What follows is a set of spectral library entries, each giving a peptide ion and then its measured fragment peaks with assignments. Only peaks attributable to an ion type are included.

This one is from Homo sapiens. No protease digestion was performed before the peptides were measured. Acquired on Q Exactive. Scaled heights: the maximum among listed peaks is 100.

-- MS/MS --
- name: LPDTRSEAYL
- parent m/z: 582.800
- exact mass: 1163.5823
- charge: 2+
132.102 | 13 y(1)
136.076 | 30 immonium Y
183.149 | 5 a(2)
207.113 | 2 AY-CO internal
211.144 | 2 b(2)
213.087 | 3 PD internal
235.108 | 2 AY internal
295.165 | 14 y(2)
400.201 | 1 b(7)²⁺
470.233 | 1 PDTR internal
686.311 | 4 PDTRSE internal
738.382 | 2 y(6)
799.395 | 10 b(7)
839.426 | 21 y(7)
870.431 | 52 b(8)
936.436 | 1 y(8)-H2O
937.420 | 1 y(8)-NH3
954.450 | 40 y(8)
1005.499 | 35 a(9)
1033.490 | 39 b(9)
1051.506 | 100 y(9)
Confidence in the match: confident